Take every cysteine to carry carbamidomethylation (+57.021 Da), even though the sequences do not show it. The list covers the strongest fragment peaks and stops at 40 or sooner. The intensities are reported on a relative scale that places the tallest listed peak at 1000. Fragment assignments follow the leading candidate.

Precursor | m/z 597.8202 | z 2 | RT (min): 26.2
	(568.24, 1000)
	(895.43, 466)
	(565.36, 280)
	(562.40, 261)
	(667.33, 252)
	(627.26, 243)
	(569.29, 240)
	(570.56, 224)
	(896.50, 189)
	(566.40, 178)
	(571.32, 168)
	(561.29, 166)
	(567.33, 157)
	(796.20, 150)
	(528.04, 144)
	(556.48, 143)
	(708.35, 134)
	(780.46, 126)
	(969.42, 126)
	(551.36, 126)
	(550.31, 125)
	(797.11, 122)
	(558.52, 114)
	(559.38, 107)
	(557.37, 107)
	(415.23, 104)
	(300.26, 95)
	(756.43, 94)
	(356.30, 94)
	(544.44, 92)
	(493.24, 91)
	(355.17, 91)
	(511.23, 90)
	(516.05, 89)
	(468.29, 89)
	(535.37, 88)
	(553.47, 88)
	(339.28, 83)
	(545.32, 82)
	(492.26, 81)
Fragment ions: y3 +NSK[Label:13C(6)15N(2)] at 356.30; y5 +PD at 568.24; y6 +V at 667.33; y7 +L at 780.46; y8 +D at 895.43; b2 +YK[Label:13C(6)15N(2)] at 300.26; b3 +D at 415.23; b5 +LV at 627.26; b4-NH3 at 511.23; y5 isotope at 569.29; y8 isotope at 896.50
Putative peptide: YK[Label:13C(6)15N(2)]DLVPDNSK[Label:13C(6)15N(2)]
Certainty: confident, 99%
Not ruled out: nothing close
Error: -0.4 ppm | Matched intensity: 43% | Bonds covered: 5 of 9 | Source protein: RNA transcription, translation and transport factor protein (RTRAF, Q9Y224) | Residues: 99-108 | Taxon: Homo sapiens | Neutral mass: 1193.626 Da | Stretches of unproven order: Y1-K2, P6-D7, N8-K10

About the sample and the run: Sample from Homo sapiens. The sample: strain: RPE-1; material: cell lysate; extract: GFP nanotrap immunoprecipitation; silac channels: GFP (light), GFP-SNX3 (medium), GFP-SNX12 (heavy). enzyme=trypsin. Recorded with CID fragmentation (instrument: LTQ Orbitrap Velos). Fragment masses are of low resolution, good to about 0.5 m/z.